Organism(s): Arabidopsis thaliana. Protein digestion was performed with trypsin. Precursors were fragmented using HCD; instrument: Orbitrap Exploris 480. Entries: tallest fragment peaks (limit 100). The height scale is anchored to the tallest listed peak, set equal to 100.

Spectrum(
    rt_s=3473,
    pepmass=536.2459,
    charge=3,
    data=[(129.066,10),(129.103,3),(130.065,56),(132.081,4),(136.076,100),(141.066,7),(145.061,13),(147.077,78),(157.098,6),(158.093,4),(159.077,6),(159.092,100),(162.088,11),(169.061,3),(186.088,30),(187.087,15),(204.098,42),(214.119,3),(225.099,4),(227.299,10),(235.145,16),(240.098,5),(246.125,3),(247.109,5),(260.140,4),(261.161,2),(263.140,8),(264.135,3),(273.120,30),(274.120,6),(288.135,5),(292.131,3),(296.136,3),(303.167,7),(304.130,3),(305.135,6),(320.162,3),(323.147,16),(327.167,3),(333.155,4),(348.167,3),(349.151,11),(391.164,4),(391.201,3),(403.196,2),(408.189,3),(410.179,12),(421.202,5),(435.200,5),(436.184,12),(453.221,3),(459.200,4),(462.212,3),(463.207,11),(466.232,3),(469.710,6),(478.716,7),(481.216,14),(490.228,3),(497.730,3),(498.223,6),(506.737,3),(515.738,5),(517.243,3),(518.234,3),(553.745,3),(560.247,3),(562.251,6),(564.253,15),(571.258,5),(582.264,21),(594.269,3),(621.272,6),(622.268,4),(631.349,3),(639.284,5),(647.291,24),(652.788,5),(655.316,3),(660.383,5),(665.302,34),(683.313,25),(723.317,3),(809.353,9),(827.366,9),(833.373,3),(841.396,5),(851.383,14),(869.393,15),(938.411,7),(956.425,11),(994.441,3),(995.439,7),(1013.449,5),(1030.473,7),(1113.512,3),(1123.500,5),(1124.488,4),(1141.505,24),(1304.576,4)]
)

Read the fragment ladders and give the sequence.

Converting the precursor at m/z 536.2459 (3+) to neutral mass gives 1605.716 Da.

Stepping through the y ions from the C-terminus, beginning from water plus a proton (19.018):
y ion 147.077: +128.059 = possibly Q, or A + G
y ion 204.098: +57.021 = G
y ion 303.167: +99.069 = V
y ion 466.232: +163.065 = Y
Subtract the last y ion from the whole peptide (MH+): 1140.49 = residues not identified by this step

The b series is read from the N-terminus and starts from a proton (1.007):
b2 186.088: +185.081 = possibly A + N, or G + Q
b3 323.147: +137.059 = H
b4 410.179: +87.032 = S
b5 481.216: +71.037 = A
b6 582.264: +101.048 = T
b7 683.313: +101.049 = T
b8 869.393: +186.080 = W
b9 956.425: +87.032 = S
b10 1013.449: +57.024 = G
b11 1141.505: +128.056 = Q
b12 1304.576: +163.071 = Y

Together the steps give <185.081>HSATTWSGQYVG<128.059>, with each open stretch written as its mass.

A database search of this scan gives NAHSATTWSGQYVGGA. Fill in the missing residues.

Gap 185.081 -> NA (185.080)
Gap 128.059 -> GA (128.059)
Its calculated mass is 1605.717 Da, and the precursor gives 1605.716.

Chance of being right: 99%
Peak labels: 147.08 [y2] | 204.10 [y3] | 303.17 [y4] | 466.23 [y5] | 186.09 [b2] | 323.15 [b3] | 410.18 [b4] | 481.22 [b5] | 582.26 [b6] | 683.31 [b7] | 869.39 [b8] | 435.20 [b8^2+] | 956.43 [b9] | 478.72 [b9^2+] | 1013.45 [b10] | 1141.51 [b11] | 571.26 [b11^2+] | 1304.58 [b12] | 652.79 [b12^2+] | 129.07 [y2-H2O] | 169.06 [b2-NH3] | 305.14 [b3-H2O] | 463.21 [b5-H2O] | 564.25 [b6-H2O] | 665.30 [b7-H2O] | 333.16 [b7-H2O^2+] | 851.38 [b8-H2O] | 938.41 [b9-H2O] | 469.71 [b9-H2O^2+] | 995.44 [b10-H2O] | 498.22 [b10-H2O^2+] | 1123.50 [b11-H2O] | 1124.49 [b11-NH3] | 562.25 [b11-H2O^2+] | 158.09 [a2] | 453.22 [a5] | 655.32 [a7] | 841.40 [a8] | 1113.51 [a11] | 129.10 [VG-CO internal] | 141.07 [SA-H2O internal] | 145.06 [SG internal] | 157.10 [VG internal] | 159.08 [SA internal] | 214.12 [VGG internal] | 225.10 [HS internal] | 235.15 [YV-CO internal] | 246.13 [WS-CO internal] | 260.14 [TW-CO internal] | 263.14 [YV internal] | 264.14 [QY-CO internal] | 273.12 [SGQ internal] | 274.12 [WS internal] | 288.14 [TW internal] | 292.13 [QY internal] | 296.14 [AHS internal] | 320.16 [YVG internal] | 349.15 [GQY internal] | 391.20 [QYV internal] | 436.18 [SGQY internal] | 459.20 [WSGQ internal] | 136.08 [immonium Y] | 159.09 [immonium W]